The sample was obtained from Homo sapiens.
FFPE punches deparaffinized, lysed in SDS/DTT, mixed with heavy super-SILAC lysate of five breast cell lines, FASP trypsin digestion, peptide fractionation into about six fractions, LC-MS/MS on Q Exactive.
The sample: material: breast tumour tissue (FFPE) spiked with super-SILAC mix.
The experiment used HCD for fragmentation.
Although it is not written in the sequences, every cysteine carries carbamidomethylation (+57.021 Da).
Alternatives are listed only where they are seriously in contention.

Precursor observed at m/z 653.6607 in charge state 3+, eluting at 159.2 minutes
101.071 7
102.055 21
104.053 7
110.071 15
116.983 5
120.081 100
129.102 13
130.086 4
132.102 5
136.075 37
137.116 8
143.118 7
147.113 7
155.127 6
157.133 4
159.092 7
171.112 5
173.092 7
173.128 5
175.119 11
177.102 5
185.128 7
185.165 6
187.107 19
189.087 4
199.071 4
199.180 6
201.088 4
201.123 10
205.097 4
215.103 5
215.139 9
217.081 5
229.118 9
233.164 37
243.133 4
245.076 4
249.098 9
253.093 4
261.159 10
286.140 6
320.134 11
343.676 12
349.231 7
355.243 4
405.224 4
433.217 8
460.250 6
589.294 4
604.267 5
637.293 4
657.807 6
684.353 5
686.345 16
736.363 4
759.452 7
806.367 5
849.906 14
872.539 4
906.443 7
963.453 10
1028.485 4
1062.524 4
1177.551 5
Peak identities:
y1 +R	175.119
y4 +GVE	460.250
y5 +E	589.294
y6 +P	686.345
y6(2+)	343.676
y9 +GGY	963.453
y10 +V	1062.524
y11 +D	1177.551
y12(2+) +H	657.807
y16(2+)	849.906
b2 +FL	261.159
a2	233.164
LG-28 internal	143.118
LG internal	171.112
DV-28 internal	187.107
ID-28 internal	201.123
DV internal	215.103
ID internal	229.118
HD internal	253.093
GID internal	286.140
E immonium	102.055
H immonium	110.071
F immonium	120.081
Y immonium	136.075
Interpretation: FLGIDVHDVGGYPEGVER (confidence 0.99)
Modified residues: none; Molecular formula: C88H131N23O28; Monoisotopic mass: 1957.9534 Da; Share of listed intensity explained: 62%; Organism: Homo sapiens; Observed mass: 1957.960 Da; Residues the ladder does not order: F1-L2, G3-V6, G10-Y12, G15-E17